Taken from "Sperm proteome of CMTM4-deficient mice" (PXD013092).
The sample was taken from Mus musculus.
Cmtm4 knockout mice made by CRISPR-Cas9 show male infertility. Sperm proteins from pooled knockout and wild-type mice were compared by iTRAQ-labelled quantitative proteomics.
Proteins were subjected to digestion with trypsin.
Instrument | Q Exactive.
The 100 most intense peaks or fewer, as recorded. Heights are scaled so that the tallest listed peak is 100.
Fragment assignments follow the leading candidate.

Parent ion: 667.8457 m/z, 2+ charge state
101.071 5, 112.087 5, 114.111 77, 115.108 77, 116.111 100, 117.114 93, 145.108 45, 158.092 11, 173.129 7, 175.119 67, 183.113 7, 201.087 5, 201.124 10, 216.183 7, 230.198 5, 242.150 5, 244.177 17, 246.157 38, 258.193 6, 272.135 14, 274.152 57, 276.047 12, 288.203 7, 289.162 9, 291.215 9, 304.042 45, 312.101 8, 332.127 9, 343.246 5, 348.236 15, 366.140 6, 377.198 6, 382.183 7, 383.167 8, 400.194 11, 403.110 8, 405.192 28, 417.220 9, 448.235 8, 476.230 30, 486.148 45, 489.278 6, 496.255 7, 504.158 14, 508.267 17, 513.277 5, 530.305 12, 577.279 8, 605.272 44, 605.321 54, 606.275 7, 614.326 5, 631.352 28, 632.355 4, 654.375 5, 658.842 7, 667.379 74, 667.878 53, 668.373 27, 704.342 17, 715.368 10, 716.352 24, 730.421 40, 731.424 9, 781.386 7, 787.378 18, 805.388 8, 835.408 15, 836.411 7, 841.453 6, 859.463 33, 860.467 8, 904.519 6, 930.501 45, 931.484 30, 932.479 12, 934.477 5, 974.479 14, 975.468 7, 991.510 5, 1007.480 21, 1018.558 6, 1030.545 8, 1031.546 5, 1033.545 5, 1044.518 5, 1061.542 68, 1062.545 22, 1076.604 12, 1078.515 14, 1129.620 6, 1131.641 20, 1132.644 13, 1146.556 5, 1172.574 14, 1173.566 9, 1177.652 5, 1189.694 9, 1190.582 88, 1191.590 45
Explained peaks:
- 175.12: y1 +R
- 289.16: y2 +N
- 417.22: y3 +Q
- 530.31: y4 +L
- 631.35: y5 +T
- 730.42: y6 +V
- 859.46: y7 +E
- 930.50: y8 +A
- 1061.54: y9 +M
- 274.15: b1 +[iTRAQ4plex]-E
- 405.19: b2 +M
- 476.23: b3 +A
- 605.27: b4 +E
- 704.34: b5 +V
- 805.39: b6 +T
- 158.09: y1-NH3
- 272.14: y2-NH3
- 400.19: y3-NH3
- 513.28: y4-NH3
- 614.33: y5-NH3
- 841.45: y7-H2O
- 1044.52: y9-NH3
- 787.38: b6-H2O
- 246.16: a1
- 377.20: a2
- 448.24: a3
- 577.28: a4
- 658.84: prec-H2O++
- 173.13: VT-CO internal
- 183.11: VT-H2O internal
- 201.09: AE internal
- 201.12: VT internal
- 242.15: LQ internal
- 332.13: MAE internal
- 101.07: immonium Q
- 112.09: immonium R-NH3
- 145.11: intact tag
- 114.11: reporter ion
- 115.11: reporter ion
- 116.11: reporter ion
- 117.11: reporter ion
- 606.28: b4 13C
- 632.36: y5 13C
- 731.42: y6 13C
- 860.47: y7 13C
- 1062.55: y9 13C
Peptide: [iTRAQ4plex]-EMAEVTLQNR
Estimated probability: 0.99
Other contenders: none
Formula: C52[13C]3H95N16[15N]O19S; Theoretical neutral mass: 1333.6782 Da; Matched intensity: 56%; Bonds covered: 9 of 9; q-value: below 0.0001; Protein match: Dynein regulatory complex subunit 4 (Gas8, Q60779)